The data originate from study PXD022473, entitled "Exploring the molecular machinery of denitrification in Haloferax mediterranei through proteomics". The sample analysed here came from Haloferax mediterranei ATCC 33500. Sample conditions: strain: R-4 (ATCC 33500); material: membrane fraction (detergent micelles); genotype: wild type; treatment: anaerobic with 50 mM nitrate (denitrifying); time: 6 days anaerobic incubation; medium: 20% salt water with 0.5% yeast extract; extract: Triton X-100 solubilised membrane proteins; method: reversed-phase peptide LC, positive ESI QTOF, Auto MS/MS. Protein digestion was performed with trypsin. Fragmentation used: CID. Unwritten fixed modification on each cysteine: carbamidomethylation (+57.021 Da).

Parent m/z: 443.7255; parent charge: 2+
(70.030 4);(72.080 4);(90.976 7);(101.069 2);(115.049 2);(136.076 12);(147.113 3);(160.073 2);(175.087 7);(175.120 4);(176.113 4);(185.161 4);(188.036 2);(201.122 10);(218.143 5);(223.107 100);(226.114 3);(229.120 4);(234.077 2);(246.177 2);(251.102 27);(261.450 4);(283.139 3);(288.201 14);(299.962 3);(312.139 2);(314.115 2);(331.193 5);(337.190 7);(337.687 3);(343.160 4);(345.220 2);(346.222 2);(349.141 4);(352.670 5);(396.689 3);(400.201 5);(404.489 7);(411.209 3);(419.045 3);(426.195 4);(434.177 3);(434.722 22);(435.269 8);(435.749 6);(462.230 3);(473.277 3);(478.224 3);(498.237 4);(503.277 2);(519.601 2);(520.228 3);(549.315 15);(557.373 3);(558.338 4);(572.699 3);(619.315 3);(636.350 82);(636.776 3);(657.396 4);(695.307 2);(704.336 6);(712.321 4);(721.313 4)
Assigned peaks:
* 223.107 = a2
* 636.350 = y5
* 251.102 = b2
* 434.722 = precursor-H2O++
* 549.315 = y4
* 288.201 = y2
* 136.076 = imm. Y
* 435.269 = y3
* 400.201 = y6++
* 175.120 = y1
* 712.321 = b6
* 462.230 = int SNFI
* 619.315 = y5-NH3
* 695.307 = b6-NH3
Suggested sequence: SYSNFIR, very strong
Mods: none; Intensity explained: 61%; Cleavages seen: 6 of 6; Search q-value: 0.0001; Protein: dolichyl-phosphooligosaccharide-protein glycotransferase (stt3, I3R4Y8); Protein positions: 43-49; Organism: Haloferax mediterranei; Order not fixed by the main ion series: none